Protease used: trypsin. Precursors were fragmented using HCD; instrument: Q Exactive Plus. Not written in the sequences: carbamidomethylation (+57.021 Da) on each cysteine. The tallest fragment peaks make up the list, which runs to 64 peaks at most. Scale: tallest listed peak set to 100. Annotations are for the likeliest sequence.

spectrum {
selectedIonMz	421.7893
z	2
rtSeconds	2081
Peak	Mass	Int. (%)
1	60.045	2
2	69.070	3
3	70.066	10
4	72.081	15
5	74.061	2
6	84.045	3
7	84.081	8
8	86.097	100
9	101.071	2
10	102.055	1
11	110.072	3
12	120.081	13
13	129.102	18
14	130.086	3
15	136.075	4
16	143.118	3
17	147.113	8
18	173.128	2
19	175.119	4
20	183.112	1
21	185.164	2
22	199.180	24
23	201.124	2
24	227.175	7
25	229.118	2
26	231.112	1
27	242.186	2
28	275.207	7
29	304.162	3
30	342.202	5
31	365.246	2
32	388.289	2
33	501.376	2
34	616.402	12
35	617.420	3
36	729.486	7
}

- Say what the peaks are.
  147.113: y_1; 275.207: y_2; 388.289: y_3; 501.376: y_4; 616.402: y_5; 729.486: y_6; 365.246: y_6²⁺; 227.175: b_2; 342.202: b_3; 129.102: y_1-H2O; 130.086: y_1-NH3; 199.180: a_2; 201.124: internal-LD-CO; 229.118: internal-LD; 242.186: internal-IK; 84.081: immonium K-NH3; 86.097: immonium L/I

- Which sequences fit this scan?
  ILDLIKK
How sure: 95%

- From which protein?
  Probable ATP-dependent RNA helicase DDX6 (DDX6, P26196), residues 226 to 232 (not unique: other genes encoding it, 2).